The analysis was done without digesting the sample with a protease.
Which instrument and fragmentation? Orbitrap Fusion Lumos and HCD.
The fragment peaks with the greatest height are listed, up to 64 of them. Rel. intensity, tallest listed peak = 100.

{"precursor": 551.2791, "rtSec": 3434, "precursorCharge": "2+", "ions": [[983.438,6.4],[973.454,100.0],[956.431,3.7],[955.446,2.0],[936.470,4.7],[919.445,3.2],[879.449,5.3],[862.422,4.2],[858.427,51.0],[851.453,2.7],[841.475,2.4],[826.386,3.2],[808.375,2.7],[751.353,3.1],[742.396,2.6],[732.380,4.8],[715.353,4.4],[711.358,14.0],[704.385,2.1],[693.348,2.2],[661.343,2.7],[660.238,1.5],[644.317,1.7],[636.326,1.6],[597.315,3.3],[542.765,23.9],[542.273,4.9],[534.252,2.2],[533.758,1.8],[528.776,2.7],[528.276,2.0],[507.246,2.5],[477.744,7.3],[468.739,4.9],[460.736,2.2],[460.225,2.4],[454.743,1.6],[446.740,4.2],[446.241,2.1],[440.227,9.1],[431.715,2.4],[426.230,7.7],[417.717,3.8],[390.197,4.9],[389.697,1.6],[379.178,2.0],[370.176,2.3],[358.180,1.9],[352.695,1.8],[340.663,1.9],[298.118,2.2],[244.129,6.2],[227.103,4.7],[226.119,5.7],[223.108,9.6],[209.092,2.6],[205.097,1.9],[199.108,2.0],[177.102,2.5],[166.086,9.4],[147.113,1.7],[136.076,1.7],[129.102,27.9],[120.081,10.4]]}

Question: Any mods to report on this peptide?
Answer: No reportable modification.

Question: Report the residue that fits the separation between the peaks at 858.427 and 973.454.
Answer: Measured gap 115.027 versus residue mass 115.027: a match to aspartate (D).

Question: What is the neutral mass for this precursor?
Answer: Neutral mass: 1100.544 Da; formula: (m/z − 1.00728) × 2.

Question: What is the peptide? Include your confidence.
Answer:
#1 KDFNRAFGF 0.99

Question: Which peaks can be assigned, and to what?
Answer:
973.454: y(8)
858.427: y(7)
542.765: prec-NH3(2+)
711.358: y(6)
120.081: imm F
223.108: y(2)
166.086: y(1)
440.227: b(7)(2+)
244.129: b(2)
226.119: b(2)-H2O
879.449: b(7)
468.739: b(8)(2+)
542.273: prec-H2O(2+)
732.380: b(6)
936.470: b(8)
227.103: b(2)-NH3
715.353: b(6)-NH3
862.422: b(7)-NH3
956.431: y(8)-NH3
597.315: y(5)
919.445: b(8)-NH3
851.453: a(7)
661.343: b(5)
431.715: b(7)-NH3(2+)
460.225: b(8)-NH3(2+)
370.176: y(3)
704.385: a(6)
955.446: y(8)-H2O
358.180: b(6)-NH3(2+)
205.097: y(2)-H2O
644.317: b(5)-NH3